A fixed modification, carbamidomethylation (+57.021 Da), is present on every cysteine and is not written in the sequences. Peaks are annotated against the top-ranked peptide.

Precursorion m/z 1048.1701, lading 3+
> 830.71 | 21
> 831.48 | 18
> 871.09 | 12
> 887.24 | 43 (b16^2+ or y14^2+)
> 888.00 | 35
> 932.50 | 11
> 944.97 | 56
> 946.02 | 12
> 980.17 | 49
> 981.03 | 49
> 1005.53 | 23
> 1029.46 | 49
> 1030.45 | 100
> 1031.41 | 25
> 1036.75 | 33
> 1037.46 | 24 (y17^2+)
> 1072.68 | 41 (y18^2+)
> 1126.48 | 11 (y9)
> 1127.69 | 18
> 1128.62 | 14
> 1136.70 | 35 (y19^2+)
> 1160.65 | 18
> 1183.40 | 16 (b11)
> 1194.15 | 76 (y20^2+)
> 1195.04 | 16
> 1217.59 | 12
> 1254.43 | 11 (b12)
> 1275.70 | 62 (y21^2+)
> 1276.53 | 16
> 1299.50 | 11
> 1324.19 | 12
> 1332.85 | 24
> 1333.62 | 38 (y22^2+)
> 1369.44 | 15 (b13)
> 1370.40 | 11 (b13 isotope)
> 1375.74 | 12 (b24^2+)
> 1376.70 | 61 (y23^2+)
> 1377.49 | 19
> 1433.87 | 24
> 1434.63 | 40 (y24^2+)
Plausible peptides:
#1 AGFDSDYDQALADIR(+6.02)ENEQSLLEYLEK(+4.03) [99%]
PTMs: a heavy SILAC label on R15 and a SILAC label on K27 | Elemental formula: C130[13C]6H202[2H]4N34O51 | Calculated mass: 3141.5024 Da | Error: -4.4 ppm | Cleavages seen: 13 of 26 | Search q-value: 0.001 | Measured neutral mass: 3141.488 Da

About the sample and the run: Sampled organism(s): Homo sapiens. Protease used: trypsin. Acquisition instrument: LTQ Orbitrap Velos. Fragment m/z values are accurate only to about 0.5.